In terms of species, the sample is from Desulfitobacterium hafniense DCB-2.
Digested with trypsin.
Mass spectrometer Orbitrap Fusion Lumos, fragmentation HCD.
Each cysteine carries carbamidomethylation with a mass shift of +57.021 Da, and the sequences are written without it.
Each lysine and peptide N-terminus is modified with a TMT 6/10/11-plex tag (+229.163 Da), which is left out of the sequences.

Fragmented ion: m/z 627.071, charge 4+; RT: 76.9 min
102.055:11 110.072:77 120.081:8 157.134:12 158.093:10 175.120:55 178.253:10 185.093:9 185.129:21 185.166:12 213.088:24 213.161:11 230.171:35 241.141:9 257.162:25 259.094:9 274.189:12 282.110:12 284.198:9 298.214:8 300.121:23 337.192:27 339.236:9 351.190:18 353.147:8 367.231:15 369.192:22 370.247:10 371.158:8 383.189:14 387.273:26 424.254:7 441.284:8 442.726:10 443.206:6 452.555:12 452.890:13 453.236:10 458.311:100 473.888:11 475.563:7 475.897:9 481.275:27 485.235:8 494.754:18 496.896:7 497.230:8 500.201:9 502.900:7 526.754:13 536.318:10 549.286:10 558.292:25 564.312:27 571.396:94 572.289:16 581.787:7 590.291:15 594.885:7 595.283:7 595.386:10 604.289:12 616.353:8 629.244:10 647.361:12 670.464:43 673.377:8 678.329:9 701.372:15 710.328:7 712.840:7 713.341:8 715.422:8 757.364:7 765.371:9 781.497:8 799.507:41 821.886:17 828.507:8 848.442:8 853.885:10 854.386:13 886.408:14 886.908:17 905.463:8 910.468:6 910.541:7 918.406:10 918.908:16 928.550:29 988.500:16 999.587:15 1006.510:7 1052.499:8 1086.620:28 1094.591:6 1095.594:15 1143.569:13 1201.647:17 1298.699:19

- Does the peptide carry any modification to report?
  Reportable modification: yes; oxidation on M4.

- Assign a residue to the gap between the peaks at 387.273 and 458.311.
  The step is 71.038; alanine (A) has residue mass 71.037 and matches it.

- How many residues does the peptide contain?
  Peptide length = 21 residues.

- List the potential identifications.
  HGGM(+15.99)HFGTHPDSAEEVIALVR
Probability: 99%
Close rivals: none close

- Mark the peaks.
  458.311 is y4, 571.396 is y5, 110.072 is Imm-H, 175.120 is y1, 670.464 is y6, 799.507 is y7, 230.171 is cleaved tag, 928.550 is y8, 1086.620 is y10, 564.312 is b4-CH4SO, 481.275 is b3, 387.273 is y3, 257.162 is y2-NH3, 213.088 is int PD, 300.121 is int PDS, 185.129 is int IA, 1298.699 is y12, 1201.647 is y11, 918.908 is b15^2 iso1, 999.587 is y9, 701.372 is b5-CH4SO, 367.231 is b1, 383.189 is b5^2, 854.386 is b14^2 iso1, 1143.569 is b9-CH4SO, 526.754 is b8-H2O^2, 185.166 is int VI-CO, 157.134 is int IA-CO, 274.189 is y2, 604.289 is b9^2, 282.110 is int PDS-H2O, 102.055 is Imm-E, 473.888 is b11^3, 213.161 is int VI, 370.247 is y3-NH3, 918.406 is b15^2, 158.093 is y1-NH3, 853.885 is b14^2, 629.244 is int PDSAEE, 241.141 is b3^2, 284.198 is int VIA, 500.201 is int PDSAE, 185.093 is int PD-CO, 259.094 is int EE, 339.236 is a1, 765.371 is b5, 905.463 is b7-CH4SO, 298.214 is int IAL, 371.158 is int PDSA, 1052.499 is b8-H2O, 848.442 is b6-CH4SO, 441.284 is y4-NH3, 485.235 is b7^2, 781.497 is y7-H2O, 120.081 is Imm-F, 502.900 is b12^3, 424.254 is b2, 595.283 is b9-H2O^2, 710.328 is b11^2, 1006.510 is b8-CH4SO, 910.541 is y8-H2O, 443.206 is int HFGT
Likely also present: ISGEVLYSR (2+), giving 616.353 is b4, 715.422 is b5, 828.507 is b6, 910.468 is y8